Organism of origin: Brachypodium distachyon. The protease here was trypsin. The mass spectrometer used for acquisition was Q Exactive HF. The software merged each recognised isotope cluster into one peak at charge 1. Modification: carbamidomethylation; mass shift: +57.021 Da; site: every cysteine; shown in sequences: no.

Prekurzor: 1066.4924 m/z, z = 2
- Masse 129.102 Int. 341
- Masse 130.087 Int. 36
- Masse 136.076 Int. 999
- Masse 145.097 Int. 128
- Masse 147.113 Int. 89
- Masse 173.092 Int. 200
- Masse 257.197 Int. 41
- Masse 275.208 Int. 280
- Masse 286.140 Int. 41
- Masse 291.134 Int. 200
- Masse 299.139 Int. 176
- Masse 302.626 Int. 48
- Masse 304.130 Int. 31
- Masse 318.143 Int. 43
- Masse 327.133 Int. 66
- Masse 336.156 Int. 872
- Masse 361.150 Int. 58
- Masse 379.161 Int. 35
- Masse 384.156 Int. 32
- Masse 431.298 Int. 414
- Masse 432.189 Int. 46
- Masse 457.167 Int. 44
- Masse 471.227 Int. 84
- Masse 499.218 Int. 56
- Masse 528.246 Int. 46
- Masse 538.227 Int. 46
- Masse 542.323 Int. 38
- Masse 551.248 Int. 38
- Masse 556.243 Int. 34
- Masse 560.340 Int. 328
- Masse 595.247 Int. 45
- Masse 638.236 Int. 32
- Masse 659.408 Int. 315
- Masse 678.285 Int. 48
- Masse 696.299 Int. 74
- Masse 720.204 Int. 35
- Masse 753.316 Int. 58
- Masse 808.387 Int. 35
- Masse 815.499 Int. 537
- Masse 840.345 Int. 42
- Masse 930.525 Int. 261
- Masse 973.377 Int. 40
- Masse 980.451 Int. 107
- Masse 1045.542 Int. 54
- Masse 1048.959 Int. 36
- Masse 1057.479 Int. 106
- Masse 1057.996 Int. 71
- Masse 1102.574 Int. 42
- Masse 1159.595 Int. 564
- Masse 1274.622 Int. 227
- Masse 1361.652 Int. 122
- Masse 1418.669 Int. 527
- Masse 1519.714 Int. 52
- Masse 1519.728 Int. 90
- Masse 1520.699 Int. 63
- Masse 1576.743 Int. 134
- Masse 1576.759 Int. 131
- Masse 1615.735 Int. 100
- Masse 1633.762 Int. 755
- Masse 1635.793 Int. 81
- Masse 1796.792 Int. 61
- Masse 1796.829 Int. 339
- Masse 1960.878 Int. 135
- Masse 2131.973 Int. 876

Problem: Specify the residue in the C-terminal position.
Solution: Lysine, K.

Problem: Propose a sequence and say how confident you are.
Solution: TAYYGGTGSDGGDDGVVEGVKK [99%]

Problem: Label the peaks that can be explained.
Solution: 129.102 [y1-H2O] | 130.087 [y1-NH3] | 136.076 [imm(Y)] | 145.097 [a2] | 147.113 [y1] | 173.092 [b2] | 257.197 [y2-H2O] | 275.208 [y2] | 286.140 [internal VEG] | 299.139 [internal YY-CO] | 318.143 [b3-H2O] | 327.133 [internal YY] | 336.156 [b3] | 379.161 [internal YGGT] | 384.156 [internal YYG] | 431.298 [y4] | 471.227 [a4] | 499.218 [b4] | 528.246 [a5] | 538.227 [b5-H2O] | 556.243 [b5] | 560.340 [y5] | 595.247 [b6-H2O] | 659.408 [y6] | 696.299 [b7-H2O] | 753.316 [b8-H2O] | 808.387 [y18-H2O++] | 815.499 [y8] | 840.345 [b9-H2O] | 930.525 [y9] | 980.451 [y20++] | 1057.479 [parent-H2O++] | 1102.574 [y11] | 1159.595 [y12] | 1274.622 [y13] | 1361.652 [y14] | 1418.669 [y15] | 1519.728 [y16] | 1576.743 [y17] | 1633.762 [y18] | 1796.829 [y19] | 2131.973 [parent]

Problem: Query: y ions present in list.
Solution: y1, y2, y4, y5, y6, y8, y9, y11, y12, y13, y14, y15, y16, y17, y18, y19 and y20.

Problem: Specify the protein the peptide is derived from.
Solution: Uncharacterized protein (LOC100827723, I1IQE0), residues 102 to 123.